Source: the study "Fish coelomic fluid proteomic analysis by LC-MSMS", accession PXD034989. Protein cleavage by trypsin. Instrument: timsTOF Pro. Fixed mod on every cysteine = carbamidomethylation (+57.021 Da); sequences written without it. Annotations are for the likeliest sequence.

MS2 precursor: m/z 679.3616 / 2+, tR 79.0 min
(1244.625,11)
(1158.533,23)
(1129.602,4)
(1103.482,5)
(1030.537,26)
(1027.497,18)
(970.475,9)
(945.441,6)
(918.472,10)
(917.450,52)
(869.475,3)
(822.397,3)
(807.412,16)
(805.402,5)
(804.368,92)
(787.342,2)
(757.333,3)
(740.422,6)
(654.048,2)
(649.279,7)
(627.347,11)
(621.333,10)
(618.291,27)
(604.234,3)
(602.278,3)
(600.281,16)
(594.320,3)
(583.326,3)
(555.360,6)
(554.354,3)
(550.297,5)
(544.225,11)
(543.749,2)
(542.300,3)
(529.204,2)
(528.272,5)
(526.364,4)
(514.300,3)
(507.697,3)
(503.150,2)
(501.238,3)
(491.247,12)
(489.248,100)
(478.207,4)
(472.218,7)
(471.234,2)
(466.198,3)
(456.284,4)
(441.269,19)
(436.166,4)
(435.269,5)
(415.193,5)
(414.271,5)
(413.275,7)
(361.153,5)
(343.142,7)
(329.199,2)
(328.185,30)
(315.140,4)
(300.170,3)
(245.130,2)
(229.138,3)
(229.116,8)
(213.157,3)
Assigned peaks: y4 = 489.25, y5 = 618.29, y6 = 804.37, y7 = 917.45, y8 = 1030.54, y9 = 1129.60, y10 = 1244.63, b2 = 229.12, b3 = 328.19, b4 = 441.27, b5 = 554.35, b6 = 740.42, b7 = 869.48, y4-H2O = 471.23, y4-NH3 = 472.22, y5-H2O = 600.28, y6-NH3 = 787.34, a4 = 413.28, internal VL = 213.16, internal LW = 300.17, internal PMN = 343.14
Sequence: IDVLLWEPMNK (confidence 0.99)
Mods: none
Elemental formula: C63H100N14O17S
Intensity explained: 63%
Protein match: Zona pellucida sperm-binding protein 2-like (LOC109044961, A0A9R0ALT4)
Protein positions: 595-605
Residues the ladder does not order: P8-K11